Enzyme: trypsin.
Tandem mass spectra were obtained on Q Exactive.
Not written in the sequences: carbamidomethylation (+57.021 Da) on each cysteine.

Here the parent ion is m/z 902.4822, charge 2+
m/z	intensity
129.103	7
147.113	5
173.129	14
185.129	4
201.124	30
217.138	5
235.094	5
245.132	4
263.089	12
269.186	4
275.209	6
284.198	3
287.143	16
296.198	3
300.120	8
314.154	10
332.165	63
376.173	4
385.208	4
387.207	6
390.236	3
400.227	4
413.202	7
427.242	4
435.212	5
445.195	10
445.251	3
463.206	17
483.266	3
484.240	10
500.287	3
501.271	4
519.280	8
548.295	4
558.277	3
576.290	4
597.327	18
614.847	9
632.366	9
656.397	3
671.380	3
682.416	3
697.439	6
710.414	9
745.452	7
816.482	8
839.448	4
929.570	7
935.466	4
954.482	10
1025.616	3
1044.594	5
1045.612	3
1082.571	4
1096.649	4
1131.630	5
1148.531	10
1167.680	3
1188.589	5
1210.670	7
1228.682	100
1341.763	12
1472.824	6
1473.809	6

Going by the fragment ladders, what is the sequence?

Precursor neutral mass is 1802.950 Da (m/z 902.4822, charge state 2+).

y ions: C-terminus first, starting mass water plus a proton (19.018):
y1 147.113: +128.095 = K
y2 275.209: +128.096 = K
y3 390.236: +115.027 = D
y4 519.280: +129.044 = E
y5 632.366: +113.086 = L/I
y6 745.452: +113.086 = L/I
y7 816.482: +71.030 = A
y8 929.570: +113.088 = L/I
y9 1044.594: +115.024 = D
y10 1131.630: +87.036 = S
y11 1228.682: +97.052 = P
y12 1341.763: +113.081 = L/I
From the end of the y ladder to the whole peptide (MH+): 462.19 = an unassigned stretch

b series (read from the N-terminus; start 1.007, a proton):
b2 201.124: +200.117 = a gap (could be L/I + S, or T + V, in either order)
b3 332.165: +131.041 = M
b4 463.206: +131.041 = M
b5 576.290: +113.084 = L/I

Sequence with mass gaps: [200.117]MMLPSDLALLEDKK. I and L are not distinguished.

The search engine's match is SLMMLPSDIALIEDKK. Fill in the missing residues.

SL accounts for the 200.117 gap (calc. 200.116).
The peptide's calculated mass is 1802.952 Da.

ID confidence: 99%
Matched peaks:
147.113  y1
275.209  y2
390.236  y3
519.280  y4
632.366  y5
745.452  y6
816.482  y7
929.570  y8
1044.594  y9
1131.630  y10
1228.682  y11
614.847  y11++
1341.763  y12
671.380  y12++
1472.824  y13
201.124  b2
332.165  b3
463.206  b4
576.290  b5
129.103  y1-H2O
501.271  y4-H2O
1210.670  y11-H2O
314.154  b3-H2O
445.195  b4-H2O
558.277  b5-H2O
173.129  a2
435.212  a4
548.295  a5
185.129  int. IA
217.138  int. LM-CO
235.094  int. MM-CO
245.132  int. LM
263.089  int. MM
300.120  int. PSD
376.173  int. LMM
413.202  int. LPSD
484.240  int. PSDIA
597.327  int. PSDIAL